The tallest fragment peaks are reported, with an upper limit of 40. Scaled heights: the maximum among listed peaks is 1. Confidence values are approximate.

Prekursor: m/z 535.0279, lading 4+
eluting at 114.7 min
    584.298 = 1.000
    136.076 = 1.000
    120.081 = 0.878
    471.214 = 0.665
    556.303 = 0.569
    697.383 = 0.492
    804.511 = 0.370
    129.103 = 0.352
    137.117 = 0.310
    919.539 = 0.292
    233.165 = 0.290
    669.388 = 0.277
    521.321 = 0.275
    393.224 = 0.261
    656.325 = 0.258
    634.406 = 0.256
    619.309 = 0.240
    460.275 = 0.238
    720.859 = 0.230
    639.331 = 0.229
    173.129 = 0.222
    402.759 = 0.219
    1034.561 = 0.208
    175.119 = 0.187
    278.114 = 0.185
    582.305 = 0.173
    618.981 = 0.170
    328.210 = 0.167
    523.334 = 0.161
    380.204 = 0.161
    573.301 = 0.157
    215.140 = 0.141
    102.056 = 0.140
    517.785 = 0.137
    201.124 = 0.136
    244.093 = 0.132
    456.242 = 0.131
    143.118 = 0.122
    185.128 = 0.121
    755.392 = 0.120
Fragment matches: 175.119 -> y1+ | 393.224 -> y3+ | 521.321 -> y4+ | 634.406 -> y5+ | 804.511 -> y7+ | 402.759 -> y7++ | 919.539 -> y8+ | 460.275 -> y8++ | 1034.561 -> y9+ | 517.785 -> y9++ | 582.305 -> y10++ | 639.331 -> y11++ | 720.859 -> y12++ | 556.303 -> y14+++ | 471.214 -> b4+ | 584.298 -> b5+ | 697.383 -> b6+ | 573.301 -> y10-H2O++ | 669.388 -> a6+ | 244.093 -> int NE | 278.114 -> int YN | 102.056 -> immonium E | 120.081 -> immonium F | 136.076 -> immonium Y
Call: RGPC[Carbamidomethyl]IIYNEDN[Deamidated]GIIKAFR (confidence 99%)
Modifications: carbamidomethylation on C4 and deamidation on N11 | Mass error: +1.8 ppm | Protein match: Large ribosomal subunit protein uL4 (RPL4, P36578) | Position in protein: 205-222 | Protein's organism: Homo sapiens | Measured neutral mass: 2136.082 Da

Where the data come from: The sample was sourced from Homo sapiens. The sample: material: prostate tissue, FFPE radical prostatectomy; extract: whole cell protein extract, FASP digest; method: super-SILAC spike-in, SAX fractionation, Q Exactive. Cleavage enzyme: trypsin. Tandem mass spectra were obtained by HCD.